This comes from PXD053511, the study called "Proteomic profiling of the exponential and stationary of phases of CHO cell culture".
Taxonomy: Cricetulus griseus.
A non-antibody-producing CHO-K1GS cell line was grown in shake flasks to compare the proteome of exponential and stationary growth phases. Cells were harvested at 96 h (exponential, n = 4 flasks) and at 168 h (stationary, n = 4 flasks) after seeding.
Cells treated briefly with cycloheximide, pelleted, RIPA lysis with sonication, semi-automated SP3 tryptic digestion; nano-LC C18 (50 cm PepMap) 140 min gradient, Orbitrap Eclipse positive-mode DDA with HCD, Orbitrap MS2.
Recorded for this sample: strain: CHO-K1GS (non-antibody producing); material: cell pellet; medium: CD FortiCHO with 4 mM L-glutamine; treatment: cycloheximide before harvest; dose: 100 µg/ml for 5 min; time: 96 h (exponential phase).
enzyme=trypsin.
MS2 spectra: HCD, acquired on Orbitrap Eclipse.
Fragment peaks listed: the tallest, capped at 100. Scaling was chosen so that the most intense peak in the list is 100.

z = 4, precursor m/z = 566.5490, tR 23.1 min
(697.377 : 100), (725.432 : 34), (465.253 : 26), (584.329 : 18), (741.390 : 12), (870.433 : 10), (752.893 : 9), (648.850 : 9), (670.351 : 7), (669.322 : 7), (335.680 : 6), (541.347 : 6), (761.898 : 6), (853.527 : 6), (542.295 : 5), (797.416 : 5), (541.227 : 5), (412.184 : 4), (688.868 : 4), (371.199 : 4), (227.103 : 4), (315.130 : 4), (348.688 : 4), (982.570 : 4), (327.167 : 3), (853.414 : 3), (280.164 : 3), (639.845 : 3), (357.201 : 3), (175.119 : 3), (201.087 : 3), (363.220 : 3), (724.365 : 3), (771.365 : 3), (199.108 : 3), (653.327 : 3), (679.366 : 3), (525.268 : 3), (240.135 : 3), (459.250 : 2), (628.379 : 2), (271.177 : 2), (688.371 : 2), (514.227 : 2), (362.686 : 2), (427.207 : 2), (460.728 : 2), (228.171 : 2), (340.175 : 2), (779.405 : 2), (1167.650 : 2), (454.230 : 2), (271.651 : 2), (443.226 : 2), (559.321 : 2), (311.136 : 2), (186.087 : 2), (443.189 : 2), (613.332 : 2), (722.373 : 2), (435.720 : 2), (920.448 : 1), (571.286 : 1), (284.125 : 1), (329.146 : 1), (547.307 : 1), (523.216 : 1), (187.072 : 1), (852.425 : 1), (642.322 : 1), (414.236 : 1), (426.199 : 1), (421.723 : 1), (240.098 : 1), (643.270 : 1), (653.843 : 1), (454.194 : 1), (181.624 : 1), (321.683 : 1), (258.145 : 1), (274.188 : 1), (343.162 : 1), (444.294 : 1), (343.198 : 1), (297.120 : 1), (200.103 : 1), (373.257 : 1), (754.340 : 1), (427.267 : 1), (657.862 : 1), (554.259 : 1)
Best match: VKDAQQAEPEGQEKPSPAVVR
Match confidence: 99%
Modifications: none | Error: +2.9 ppm | Matched intensity: 88% | Protein match: Protein PRRC2C isoform X2 (Prrc2c, A0A9J7JSD1) | Residues: 2098-2118 | Measured neutral mass: 2262.167 Da | Order not shown by the fragments: V1-K2, G11-Q12
Interpreted peaks: 175.119 y1 | 186.087 int(GQ) | 187.072 int(DA) | 199.108 b4-17^2 | 200.103 int(AQ) | 201.087 int(AE) | 227.103 int(EP) | 228.171 b2 | 240.135 int(EK-18) | 258.145 int(EK) | 271.177 y5^2 | 271.651 b5^2 | 274.188 y2 | 284.125 int(PEG) | 311.136 int(QAE-18) | 315.130 int(DAQ) | 327.167 b6-17^2 | 329.146 int(QAE) | 335.680 b6^2 | 343.198 b3 | 362.686 b7-17^2 | 363.220 y7^2 | 371.199 b7^2 | 373.257 y3 | 412.184 int(PEGQ) | 414.236 b4 | 426.199 int(QAEP) | 427.207 b8-17^2 | 427.267 y8^2 | 435.720 b8^2 | 443.189 int(DAQQ) | 443.226 int(KDAQ) | 444.294 y4 | 465.253 y13^3 | 525.268 b5-17 | 541.227 int(PEGQE) | 541.347 y5 | 542.295 b5 | 547.307 y10-17^2 | 584.329 y11^2 | 628.379 y6 | 639.845 y12-18^2 | 648.850 y12^2 | 653.327 b6-17 | 669.322 int(PEGQEK) | 670.351 b6 | 688.371 y13-18^2 | 688.868 y13-17^2 | 697.377 y13^2 | 724.365 b7-17 | 725.432 y7 | 741.390 b7 | 752.893 y14-18^2 | 761.898 y14^2 | 797.416 y15^2 | 852.425 b8-18 | 853.414 b8-17 | 853.527 y8 | 870.433 b8 | 982.570 y9 | 1167.650 y11